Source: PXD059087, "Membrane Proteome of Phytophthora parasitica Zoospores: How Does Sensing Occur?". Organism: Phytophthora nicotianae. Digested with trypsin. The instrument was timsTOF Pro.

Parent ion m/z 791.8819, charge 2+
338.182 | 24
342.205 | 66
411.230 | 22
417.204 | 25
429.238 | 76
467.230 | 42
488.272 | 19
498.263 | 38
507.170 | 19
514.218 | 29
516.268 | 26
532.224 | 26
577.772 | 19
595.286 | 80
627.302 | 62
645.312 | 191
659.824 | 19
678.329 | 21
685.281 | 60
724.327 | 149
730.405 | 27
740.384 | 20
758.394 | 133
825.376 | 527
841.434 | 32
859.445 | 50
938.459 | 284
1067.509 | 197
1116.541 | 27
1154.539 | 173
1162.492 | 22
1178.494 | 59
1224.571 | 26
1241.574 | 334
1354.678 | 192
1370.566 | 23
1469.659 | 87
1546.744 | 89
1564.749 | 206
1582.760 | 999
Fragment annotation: 1582.760 is prec, 825.376 is y6, 1241.574 is y10, 938.459 is y7, 1067.509 is y8, 645.312 is b6, 1154.539 is y9, 724.327 is y5, 758.394 is b7, 1469.659 is y12, 595.286 is y4, 429.238 is b4, 342.205 is b3, 627.302 is b6-H2O, 859.445 is b8, 467.230 is y3, 498.263 is b5-H2O, 841.434 is b8-H2O, 730.405 is a7, 1116.541 is b10, 516.268 is b5, 338.182 is y2, 411.230 is b4-H2O, 740.384 is b7-H2O, 488.272 is a5, 577.772 is y9^2+
What it could be:
1. IDISSEITEQEYR (confidence 99%)
Mods: none | Chemical formula: C67H107N17O27 | Calculated mass: 1581.7522 Da | Matched intensity: 82% | Bonds covered: 10 of 12 | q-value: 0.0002